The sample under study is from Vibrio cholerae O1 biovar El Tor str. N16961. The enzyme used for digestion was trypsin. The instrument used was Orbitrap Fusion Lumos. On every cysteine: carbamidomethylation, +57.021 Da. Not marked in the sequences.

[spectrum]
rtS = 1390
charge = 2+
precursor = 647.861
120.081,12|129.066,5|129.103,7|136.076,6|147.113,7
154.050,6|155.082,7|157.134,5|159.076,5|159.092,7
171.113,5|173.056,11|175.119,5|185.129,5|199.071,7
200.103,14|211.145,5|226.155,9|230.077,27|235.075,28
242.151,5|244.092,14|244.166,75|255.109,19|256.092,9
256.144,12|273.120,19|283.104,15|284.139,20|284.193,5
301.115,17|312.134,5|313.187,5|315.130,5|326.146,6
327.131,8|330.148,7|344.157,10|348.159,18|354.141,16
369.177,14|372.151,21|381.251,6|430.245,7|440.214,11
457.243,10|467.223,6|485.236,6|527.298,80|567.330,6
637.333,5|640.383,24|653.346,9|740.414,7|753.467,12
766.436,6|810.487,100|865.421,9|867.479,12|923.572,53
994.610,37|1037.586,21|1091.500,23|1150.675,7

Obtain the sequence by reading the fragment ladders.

At charge 2+, a precursor m/z of 647.861 gives a neutral mass of 1293.707 Da.

With water plus a proton (19.018) as the starting point, the y ladder from the C-terminus reads:
y1 147.113: +128.095 = K
y2 244.166: +97.053 = P
y3 430.245: +186.079 = W
y4 527.298: +97.053 = P
y5 640.383: +113.085 = L/I
y6 753.467: +113.084 = L/I
y7 810.487: +57.020 = G
y8 923.572: +113.085 = L/I
y9 994.610: +71.038 = A
End of the y ladder to MH+: 300.10 = a mass that would fit H + Y, or N + W

b ladder (N-terminus first), start = proton (1.007):
b2 173.056: +172.049 = a mass that would fit D + G
b3 230.077: +57.021 = G
b4 301.115: +71.038 = A
b5 372.151: +71.036 = A
b6 485.236: +113.085 = L/I

That gives (172.049 Da)GAALGLLPWPK; these steps do not settle the rest. Each L may be isoleucine.

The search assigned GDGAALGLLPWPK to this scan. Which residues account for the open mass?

172.049 Da is GD, whose residues add up to 172.048.
The whole peptide comes to 1293.708 Da, against 1293.707 measured.

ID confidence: 99%
Fragment ions: 129.07 int. GA, 129.10 y1-H2O, 147.11 y1, 157.13 int. AL-CO, 159.09 imm. W, 171.11 int. LG, 173.06 b2, 185.13 int. AL, 200.10 int. GAA, 211.15 int. LP, 226.16 y2-H2O, 230.08 b3, 242.15 int. ALG, 244.09 int. DGA, 244.17 y2, 256.14 int. PW-CO, 273.12 a4, 283.10 b4-H2O, 284.14 int. PW, 301.12 b4, 313.19 int. GAAL, 315.13 int. DGAA, 344.16 a5, 354.14 b5-H2O, 372.15 b5, 381.25 int. GLLP, 430.25 y3, 457.24 a6, 467.22 b6-H2O, 485.24 b6, 527.30 y4, 637.33 b8-H2O, 640.38 y5, 753.47 y6, 810.49 y7, 923.57 y8, 994.61 y9
Probably mixed in: SM[Oxidation]IIPTMIGLTIAVHNGR/3 at m/z 647.35, with 175.12 y1, 235.08 b2, 348.16 b3, 653.35 y6, 766.44 y7, 867.48 y8, 1037.59 y10, 1150.68 y11